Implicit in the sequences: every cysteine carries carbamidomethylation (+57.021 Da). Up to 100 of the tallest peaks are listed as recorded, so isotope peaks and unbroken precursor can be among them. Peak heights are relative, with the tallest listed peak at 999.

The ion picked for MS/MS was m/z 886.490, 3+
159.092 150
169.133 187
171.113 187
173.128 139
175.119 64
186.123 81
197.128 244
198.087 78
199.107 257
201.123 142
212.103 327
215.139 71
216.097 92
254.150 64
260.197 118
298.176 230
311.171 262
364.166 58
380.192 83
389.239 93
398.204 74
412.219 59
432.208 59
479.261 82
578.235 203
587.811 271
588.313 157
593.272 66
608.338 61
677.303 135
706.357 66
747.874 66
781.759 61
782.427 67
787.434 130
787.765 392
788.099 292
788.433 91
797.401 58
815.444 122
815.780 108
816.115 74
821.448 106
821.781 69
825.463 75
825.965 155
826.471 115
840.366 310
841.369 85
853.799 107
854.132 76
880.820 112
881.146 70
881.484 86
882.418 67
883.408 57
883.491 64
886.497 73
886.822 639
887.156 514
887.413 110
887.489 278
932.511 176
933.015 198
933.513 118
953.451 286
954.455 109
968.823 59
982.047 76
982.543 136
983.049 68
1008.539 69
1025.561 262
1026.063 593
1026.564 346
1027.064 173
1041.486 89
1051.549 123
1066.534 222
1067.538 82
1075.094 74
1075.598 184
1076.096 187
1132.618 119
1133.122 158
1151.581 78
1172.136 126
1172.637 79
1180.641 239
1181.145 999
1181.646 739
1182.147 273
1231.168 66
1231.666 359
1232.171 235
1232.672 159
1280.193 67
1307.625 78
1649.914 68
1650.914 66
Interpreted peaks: y2 (260.197); y3 (389.239); y8 (882.418); y15 (1649.914); y15^2 (825.463); y17^2 (932.511); y18^2 (982.047); y19^2 (1025.561); y20^2 (1075.094); y22^3 (787.434); y23^2 (1231.168); b2 (197.128); b3 (298.176); b6 (608.338); b10 (1008.539); y22-NH3^2 (1172.136); a2 (169.133); p-NH3^3 (880.820); int(GAS-H2O) (198.087); int(GAS) (216.097); int(PNV) (311.171); int(PNVS) (398.204); int(TPNV) (412.219); y17^2 M+1 (933.015); y17^2 M+2 (933.513); y18^2 M+1 (982.543); y18^2 M+2 (983.049); y19^2 M+1 (1026.063); y19^2 M+2 (1026.564); y19^2 M+3 (1027.064); y20^2 M+1 (1075.598); y20^2 M+2 (1076.096); y22-NH3^2 M+1 (1172.637); y15 M+1 (1650.914)
Match: VPTPNVSVVDLTVRLGKGASYDEIK
Certainty: 0.99
Mods: none; Theoretical neutral mass: 2656.4436 Da; Matched intensity: 30%; Bonds covered: 10 of 24; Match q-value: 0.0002; Protein match: Glyceraldehyde-3-phosphate dehydrogenase 2 (Gapdh2, P07487); Protein's organism: Drosophila melanogaster; Observed mass: 2656.448 Da; Order not fixed by the main ion series: V1-P2, P4-N5, V9-D10, L11-K17, G18-D22, I24-K25
Probably mixed in: TVISQALSKYSNSDVIIYVGCGER, 3+, precursor 887.12. Ions: y1 (175.119); b2 (201.123); y5 (578.235); y6 (677.303); y7 (840.366); y8 (953.451); y9 (1066.534)

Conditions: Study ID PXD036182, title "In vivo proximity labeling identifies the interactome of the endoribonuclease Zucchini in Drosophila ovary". This sample is of Drosophila melanogaster origin. Recorded for this sample: material: ovary; extract: streptavidin-enriched biotinylated peptides. The proteins were cleaved with trypsin. Instrument = Orbitrap Eclipse; fragmentation = HCD.